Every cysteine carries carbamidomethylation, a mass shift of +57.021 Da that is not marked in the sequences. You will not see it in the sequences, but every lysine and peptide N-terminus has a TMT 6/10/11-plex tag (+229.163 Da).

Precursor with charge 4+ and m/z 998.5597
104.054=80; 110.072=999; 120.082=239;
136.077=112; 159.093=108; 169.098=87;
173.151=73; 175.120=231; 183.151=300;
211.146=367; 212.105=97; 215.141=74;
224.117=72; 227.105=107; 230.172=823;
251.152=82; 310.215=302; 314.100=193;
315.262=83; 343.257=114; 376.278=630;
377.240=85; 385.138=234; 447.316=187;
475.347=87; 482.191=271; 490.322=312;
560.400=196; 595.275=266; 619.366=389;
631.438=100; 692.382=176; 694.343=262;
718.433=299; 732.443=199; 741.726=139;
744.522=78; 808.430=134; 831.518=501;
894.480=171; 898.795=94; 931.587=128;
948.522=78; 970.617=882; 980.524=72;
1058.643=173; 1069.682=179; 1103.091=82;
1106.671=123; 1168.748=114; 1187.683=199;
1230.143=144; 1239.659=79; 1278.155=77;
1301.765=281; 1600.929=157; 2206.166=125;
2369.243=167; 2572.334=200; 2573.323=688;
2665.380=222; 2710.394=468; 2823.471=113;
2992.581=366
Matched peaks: imm(H) (110.072) | y7 (970.617) | intact tag (230.172) | b19 (2573.323) | y1 (376.278) | b20 (2710.394) | internal PI (211.146) | internal PI-CO (183.151) | imm(F) (120.082) | b9 2+ (732.443) | y3 (560.400) | y2 (447.316) | y8 (1069.682) | b4 (692.382) | b10 (1600.929) | b18 2+ (1230.143) | b6 (1106.671) | y9 (1168.748) | b21 (2823.471) | imm(Y) (136.077) | internal PE (227.105) | y4 (631.438) | b1 (377.240) | internal HI (251.152) | imm(M) (104.054) | y5 (744.522) | b19-H2O 2+ (1278.155)
Possible peptides: {"FSIDGKPIFHYMGTSTFANHIVVPEIALAK": "secure"}
Modifications: only the fixed ones | Formula: C179[13C]12H295N40[15N]3O47S | Share of listed intensity explained: 53% | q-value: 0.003 | From protein: S-(hydroxymethyl)glutathione dehydrogenase (adhC, Q0K1Y8) | Measured neutral mass: 3990.210 Da

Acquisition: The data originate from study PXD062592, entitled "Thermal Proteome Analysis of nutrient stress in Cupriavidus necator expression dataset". Sample source (organism): Cupriavidus necator H16. Sample details: strain: H16; material: cells. Protease: trypsin. MS used: Q Exactive. Fragment m/z values are singly charged equivalents where a charge could be assigned, and as recorded otherwise.